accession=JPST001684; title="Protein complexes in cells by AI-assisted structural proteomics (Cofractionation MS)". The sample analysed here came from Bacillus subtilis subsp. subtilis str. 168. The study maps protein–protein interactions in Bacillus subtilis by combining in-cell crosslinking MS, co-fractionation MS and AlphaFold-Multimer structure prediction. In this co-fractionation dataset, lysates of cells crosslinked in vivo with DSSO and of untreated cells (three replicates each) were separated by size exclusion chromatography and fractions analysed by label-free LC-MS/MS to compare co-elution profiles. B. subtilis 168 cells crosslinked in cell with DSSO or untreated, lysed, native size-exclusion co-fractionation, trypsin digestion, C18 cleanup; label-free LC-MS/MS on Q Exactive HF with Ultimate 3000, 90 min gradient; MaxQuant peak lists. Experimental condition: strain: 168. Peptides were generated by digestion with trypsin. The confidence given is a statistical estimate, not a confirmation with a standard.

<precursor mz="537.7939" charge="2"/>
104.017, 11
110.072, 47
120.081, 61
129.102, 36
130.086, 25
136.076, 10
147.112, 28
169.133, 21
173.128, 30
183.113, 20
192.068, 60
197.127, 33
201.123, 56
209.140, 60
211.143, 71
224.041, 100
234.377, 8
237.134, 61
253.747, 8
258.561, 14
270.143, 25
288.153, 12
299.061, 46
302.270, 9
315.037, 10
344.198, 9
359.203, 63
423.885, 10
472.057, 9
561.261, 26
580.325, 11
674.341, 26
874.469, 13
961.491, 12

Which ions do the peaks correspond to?
173.128 a2, 183.113 b2-H2O, 201.123 b2, 270.143 b3-H2O, 288.153 b3, 359.203 y3, 561.261 y5, 674.341 y6, 874.469 y8, 961.491 y9

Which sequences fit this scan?
1. ISSLLSDPSR, probability 99%